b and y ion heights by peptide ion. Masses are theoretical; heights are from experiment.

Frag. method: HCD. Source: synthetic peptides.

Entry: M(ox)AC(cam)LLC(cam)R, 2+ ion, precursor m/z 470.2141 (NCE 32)
peak 175.119 363 "y1"
peak 219.080 199 "b2"
peak 335.150 486 "y2"
peak 361.178 80 "y5 2+"
peak 379.110 193 "b3"
peak 448.234 664 "y3"
peak 492.194 15 "b4"
peak 561.318 701 "y4"
peak 721.348 1000 "y5"
peak 792.385 401 "y6"

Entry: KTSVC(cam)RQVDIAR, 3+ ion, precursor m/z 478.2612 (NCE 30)
peak 175.119 48 "y1"
peak 230.150 23 "b2"
peak 246.156 9 "y2"
peak 287.171 1 "y5 2+"
peak 317.182 3 "b3"
peak 351.201 3 "y6 2+"
peak 359.240 129 "y3"
peak 366.695 9 "b6 2+"
peak 416.250 4 "b4"
peak 429.251 10 "y7 2+"
peak 430.724 5 "b7 2+"
peak 474.267 40 "y4"
peak 480.258 9 "b8 2+"
peak 509.267 57 "y8 2+"
peak 537.772 38 "b9 2+"
peak 558.801 56 "y9 2+"
peak 573.336 13 "y5"
peak 576.281 2 "b5"
peak 594.314 12 "b10 2+"
peak 602.317 572 "y10 2+"
peak 629.832 10 "b11 2+"
peak 652.841 1000 "y11 2+"
peak 701.394 13 "y6"
peak 732.382 1 "b6"

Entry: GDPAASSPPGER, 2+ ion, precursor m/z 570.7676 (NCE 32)
peak 173.056 49 "b2"
peak 175.119 184 "y1"
peak 270.108 159 "b3"
peak 341.146 143 "b4"
peak 412.183 316 "b5"
peak 484.743 1000 "y10 2+"
peak 499.215 105 "b6"
peak 555.289 865 "y5"
peak 642.321 372 "y6"
peak 729.353 938 "y7"
peak 800.390 819 "y8"
peak 871.427 345 "y9"

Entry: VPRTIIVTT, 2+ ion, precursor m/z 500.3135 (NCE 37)
peak 120.066 289 "y1"
peak 197.128 6 "b2"
peak 221.113 314 "y2"
peak 227.642 4 "b4 2+"
peak 284.184 12 "b5 2+"
peak 320.182 5 "y3"
peak 340.726 14 "b6 2+"
peak 353.230 44 "b3"
peak 433.266 8 "y4"
peak 440.784 5 "b8 2+"
peak 454.277 52 "b4"
peak 567.361 408 "b5"
peak 680.445 1000 "b6"
peak 779.514 493 "b7"
peak 803.499 4 "y7"
peak 880.561 55 "b8"
peak 900.551 30 "y8"

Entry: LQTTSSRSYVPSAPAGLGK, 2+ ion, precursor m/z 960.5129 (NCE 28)
peak 147.113 28 "y1"
peak 204.134 177 "y2"
peak 242.150 40 "b2"
peak 317.218 36 "y3"
peak 374.240 111 "y4"
peak 445.277 24 "y5"
peak 542.330 633 "y6"
peak 613.367 86 "y7"
peak 689.852 31 "b13 2+"
peak 700.399 28 "y8"
peak 774.410 38 "b7"
peak 789.418 36 "y16 2+"
peak 797.452 869 "y9"
peak 802.407 108 "b16 2+"
peak 839.942 96 "y17 2+"
peak 858.949 37 "b17 2+"
peak 887.460 36 "b18 2+"
peak 1024.506 43 "b9"
peak 1123.574 1000 "b10"
peak 1307.659 95 "b12"
peak 1378.696 434 "b13"
peak 1546.786 44 "b15"

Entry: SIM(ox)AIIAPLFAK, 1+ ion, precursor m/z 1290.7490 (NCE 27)
peak 419.196 119 "b4"
peak 532.280 166 "b5"
peak 575.355 1000 "y5"
peak 645.364 167 "b6"
peak 646.392 429 "y6"
peak 716.401 258 "b7"
peak 759.476 212 "y7"
peak 926.538 65 "b9"
peak 1073.606 133 "b10"
peak 1144.643 130 "b11"

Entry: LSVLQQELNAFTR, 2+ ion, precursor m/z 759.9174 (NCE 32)
peak 175.119 99 "y1"
peak 201.123 220 "b2"
peak 276.167 135 "y2"
peak 300.192 352 "b3"
peak 413.276 101 "b4"
peak 423.235 165 "y3"
peak 489.754 10 "y8 2+"
peak 494.272 167 "y4"
peak 541.334 50 "b5"
peak 553.783 34 "y9 2+"
peak 608.315 338 "y5"
peak 610.325 30 "y10 2+"
peak 659.859 10 "y11 2+"
peak 669.393 18 "b6"
peak 721.399 402 "y6"
peak 850.442 555 "y7"
peak 911.520 6 "b8"
peak 978.500 1000 "y8"
peak 1096.600 14 "b10"
peak 1106.559 835 "y9"
peak 1219.643 432 "y10"
peak 1318.711 59 "y11"
peak 1405.743 29 "y12"

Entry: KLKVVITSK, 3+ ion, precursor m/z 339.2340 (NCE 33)
peak 147.113 752 "y1"
peak 234.145 1000 "y2"
peak 242.186 198 "b2"
peak 335.193 728 "y3"
peak 341.255 130 "b6 2+"
peak 370.281 51 "b3"
peak 387.758 24 "y7 2+"
peak 448.277 268 "y4"
peak 469.350 51 "b4"
peak 547.345 101 "y5"
peak 568.418 56 "b5"
peak 646.413 72 "y6"